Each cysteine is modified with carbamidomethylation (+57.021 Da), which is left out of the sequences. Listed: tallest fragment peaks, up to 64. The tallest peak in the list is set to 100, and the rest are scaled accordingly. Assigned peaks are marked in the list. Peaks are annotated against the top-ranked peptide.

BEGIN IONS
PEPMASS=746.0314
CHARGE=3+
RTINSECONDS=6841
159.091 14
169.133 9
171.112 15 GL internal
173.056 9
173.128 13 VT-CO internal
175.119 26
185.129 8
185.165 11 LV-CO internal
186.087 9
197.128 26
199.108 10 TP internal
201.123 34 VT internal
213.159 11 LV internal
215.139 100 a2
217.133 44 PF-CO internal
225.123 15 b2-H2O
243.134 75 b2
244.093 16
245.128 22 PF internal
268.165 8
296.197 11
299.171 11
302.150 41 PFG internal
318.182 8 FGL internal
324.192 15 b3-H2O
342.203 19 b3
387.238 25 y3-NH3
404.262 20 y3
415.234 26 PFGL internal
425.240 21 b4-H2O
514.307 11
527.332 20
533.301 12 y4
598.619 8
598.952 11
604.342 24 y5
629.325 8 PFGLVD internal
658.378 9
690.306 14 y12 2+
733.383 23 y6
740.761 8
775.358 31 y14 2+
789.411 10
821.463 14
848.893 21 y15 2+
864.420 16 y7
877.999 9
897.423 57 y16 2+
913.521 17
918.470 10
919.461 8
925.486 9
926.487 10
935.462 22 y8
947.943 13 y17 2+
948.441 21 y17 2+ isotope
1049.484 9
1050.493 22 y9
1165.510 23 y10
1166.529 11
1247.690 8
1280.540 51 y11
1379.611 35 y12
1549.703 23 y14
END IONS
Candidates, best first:
  ELVTPFGLVDDDAMEAETRK (firm)
Mods: none
Molecular formula: C96H154N24O35S
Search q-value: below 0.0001
Observed mass: 2235.072 Da
Residues the ladder does not order: E1-L2, G7-L8, T18-K20

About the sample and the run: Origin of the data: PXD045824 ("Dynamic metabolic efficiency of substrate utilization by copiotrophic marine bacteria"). Organisms in this study: Alteromonas macleodii and Ruegeria pomeroyi DSS-3. The sample: strain: DSS-3; material: cells; medium: glucose + acetate. The sample was digested using trypsin. These spectra were measured on Orbitrap Fusion.